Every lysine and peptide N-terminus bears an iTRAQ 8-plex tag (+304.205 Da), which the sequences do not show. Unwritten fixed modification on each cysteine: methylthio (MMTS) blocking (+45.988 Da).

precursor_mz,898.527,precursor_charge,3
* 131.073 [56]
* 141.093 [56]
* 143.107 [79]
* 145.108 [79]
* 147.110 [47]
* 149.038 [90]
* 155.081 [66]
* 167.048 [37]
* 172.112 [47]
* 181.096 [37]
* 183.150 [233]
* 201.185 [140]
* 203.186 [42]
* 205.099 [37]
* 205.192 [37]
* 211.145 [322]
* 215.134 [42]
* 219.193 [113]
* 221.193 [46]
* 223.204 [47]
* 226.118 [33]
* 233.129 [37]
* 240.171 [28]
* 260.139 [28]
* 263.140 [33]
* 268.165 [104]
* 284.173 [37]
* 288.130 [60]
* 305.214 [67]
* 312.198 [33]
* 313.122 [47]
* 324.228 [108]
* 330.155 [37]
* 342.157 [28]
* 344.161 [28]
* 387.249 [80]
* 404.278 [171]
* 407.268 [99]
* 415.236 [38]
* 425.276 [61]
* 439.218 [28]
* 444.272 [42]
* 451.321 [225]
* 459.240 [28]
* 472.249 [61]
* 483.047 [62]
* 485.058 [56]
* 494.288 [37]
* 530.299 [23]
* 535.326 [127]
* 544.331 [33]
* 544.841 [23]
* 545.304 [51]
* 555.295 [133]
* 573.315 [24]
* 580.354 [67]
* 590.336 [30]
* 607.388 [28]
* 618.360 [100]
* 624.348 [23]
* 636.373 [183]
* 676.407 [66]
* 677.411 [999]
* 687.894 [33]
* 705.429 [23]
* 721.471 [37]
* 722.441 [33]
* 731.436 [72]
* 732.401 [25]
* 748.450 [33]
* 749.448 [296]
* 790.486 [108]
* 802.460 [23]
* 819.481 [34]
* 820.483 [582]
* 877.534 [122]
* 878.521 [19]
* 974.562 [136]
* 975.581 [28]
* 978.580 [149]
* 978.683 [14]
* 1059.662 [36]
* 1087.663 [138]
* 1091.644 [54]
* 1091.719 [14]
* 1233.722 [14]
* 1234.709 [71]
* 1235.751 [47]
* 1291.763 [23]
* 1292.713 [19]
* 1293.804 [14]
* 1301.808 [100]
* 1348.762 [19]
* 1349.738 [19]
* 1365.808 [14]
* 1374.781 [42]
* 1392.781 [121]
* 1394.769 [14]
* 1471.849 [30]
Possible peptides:
#1 VMTIAPGLFGTPLLTSLPEK (very strong, 99%)
Modifications: only the fixed ones | Formula: C111[13C]14H209N27[15N]2O33S | Intensity explained: 63% | From protein: 3-hydroxyacyl-CoA dehydrogenase type-2 (HSD17B10, Q99714) | Location: 193-212 | Neutral mass: 2692.559 Da | Residues whose order the peaks leave open: P6-G7, P12-L13
What each peak is:
155.081  internal PG
183.150  internal PL-CO
211.145  internal PL
226.118  internal APG
268.165  internal PGL
305.214  whole tag
324.228  internal PLL
404.278  b1+
415.236  internal PGLF
425.276  internal TPLL
451.321  y1+
535.326  b2+
580.354  y2+
618.360  b3-H2O+
636.373  b3+
677.411  y3+
731.436  b4-H2O+
749.448  b4+
790.486  y4+
820.483  b5+
877.534  y5+
974.562  b7+
978.580  y6+
1087.663  b8+
1091.644  y7+
1234.709  b9+
1291.763  b10+
1301.808  y9+
1374.781  b11-H2O+
1392.781  b11+
1471.849  b12-H2O+

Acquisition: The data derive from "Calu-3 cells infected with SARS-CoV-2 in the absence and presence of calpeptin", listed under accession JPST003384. The sample was prepared from Homo sapiens. Experimental condition: strain: Calu-3; material: cells. The proteins were cleaved with trypsin. Spectrometer: TripleTOF 5600.